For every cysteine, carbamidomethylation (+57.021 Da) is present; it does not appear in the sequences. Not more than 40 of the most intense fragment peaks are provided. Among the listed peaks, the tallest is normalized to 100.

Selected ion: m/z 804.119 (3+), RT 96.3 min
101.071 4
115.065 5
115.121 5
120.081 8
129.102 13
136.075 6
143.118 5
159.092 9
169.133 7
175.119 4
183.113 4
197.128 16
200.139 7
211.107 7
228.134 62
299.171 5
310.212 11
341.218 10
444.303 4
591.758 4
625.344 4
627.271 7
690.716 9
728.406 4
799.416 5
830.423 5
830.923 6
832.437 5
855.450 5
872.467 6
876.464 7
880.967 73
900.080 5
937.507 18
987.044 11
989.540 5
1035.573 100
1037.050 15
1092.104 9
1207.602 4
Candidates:
1) LNLPVLPTTTIGSFPQTADLRR, highly likely
Elemental formula: C108H180N30O32
Intensity explained: 74%
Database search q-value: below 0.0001
Observed mass: 2409.335 Da
Order taken from the database: L1-N2, T8-D19, L20-R21
Assigned peaks:
y1 175.119
y3 444.303
y15 2+ 832.437
y16 2+ 880.967
y17 2+ 937.507
y18 2+ 987.044
y19 2+ 1035.573
y19 3+ 690.716
y20 2+ 1092.104
y20 3+ 728.406
b2 228.134
b3 341.218
b2-NH3 211.107
a2 200.139
int(PV-CO) 169.133
int(PV) 197.128
int(LPV) 310.212
Imm-Q 101.071
Imm-F 120.081

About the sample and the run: Experimental condition: material: tempeh; extract: SDS lysate, S-Trap tryptic peptides. Enzymatic digestion was performed using trypsin. The instrument was Orbitrap Exploris 480, and the fragmentation method was HCD.